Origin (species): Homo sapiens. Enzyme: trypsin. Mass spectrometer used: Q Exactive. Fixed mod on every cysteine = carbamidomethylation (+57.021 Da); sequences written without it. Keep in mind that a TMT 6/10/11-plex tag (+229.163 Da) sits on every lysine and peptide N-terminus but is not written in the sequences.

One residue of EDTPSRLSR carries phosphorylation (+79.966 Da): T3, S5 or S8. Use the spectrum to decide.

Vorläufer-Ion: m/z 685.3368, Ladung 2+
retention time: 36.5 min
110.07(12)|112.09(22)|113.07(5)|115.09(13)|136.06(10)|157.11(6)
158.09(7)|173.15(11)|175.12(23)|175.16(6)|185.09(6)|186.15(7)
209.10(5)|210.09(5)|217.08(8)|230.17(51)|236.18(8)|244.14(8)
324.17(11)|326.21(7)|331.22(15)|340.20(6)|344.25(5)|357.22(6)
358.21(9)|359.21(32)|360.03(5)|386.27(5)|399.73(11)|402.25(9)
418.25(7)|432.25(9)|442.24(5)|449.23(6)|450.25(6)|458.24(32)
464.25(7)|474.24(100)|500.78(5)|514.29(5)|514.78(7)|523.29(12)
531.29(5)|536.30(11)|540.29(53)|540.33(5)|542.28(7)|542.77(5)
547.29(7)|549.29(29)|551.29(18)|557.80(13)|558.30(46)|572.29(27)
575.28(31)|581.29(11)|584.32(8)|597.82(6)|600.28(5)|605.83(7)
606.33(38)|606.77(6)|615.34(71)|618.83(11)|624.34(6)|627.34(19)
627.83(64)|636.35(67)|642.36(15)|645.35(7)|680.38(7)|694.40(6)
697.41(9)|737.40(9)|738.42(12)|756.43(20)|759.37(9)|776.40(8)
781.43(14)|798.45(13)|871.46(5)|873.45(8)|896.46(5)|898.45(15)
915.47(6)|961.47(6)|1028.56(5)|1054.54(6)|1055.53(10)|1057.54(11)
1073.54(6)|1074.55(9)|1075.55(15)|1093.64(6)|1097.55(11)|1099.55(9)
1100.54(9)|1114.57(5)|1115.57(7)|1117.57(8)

Putting the modification on S8 matches b6^2 at 458.24, b7^2 at 514.78 and b5 at 759.37; putting it on S5 does not. The evidence from b6^2 at 458.24, b3 at 575.28 and b5 at 759.37 fits S8 and not T3. Position of the modification: S8. Written out: EDTPSRLS(ph)R.

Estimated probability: 99%
Matched peaks: 175.12 y1; 359.21 b1; 474.24 b2; 575.28 b3; 759.37 b5; 915.47 b6; 458.24 b6^2; 1028.56 b7; 514.78 b7^2; 157.11 y1-H2O; 158.09 y1-NH3; 244.14 y2-H3PO4; 357.22 y3-H3PO4; 697.41 y6-H3PO4; 798.45 y7-H3PO4; 399.73 y7-H3PO4^2; 898.45 b6-NH3; 449.23 b6-H2O^2; 549.29 b8-H3PO4^2; 331.22 a1; 547.29 a3; 636.35 p-H3PO4^2; 442.24 internal-TPSR; 112.09 imm R-NH3; 230.17 whole tag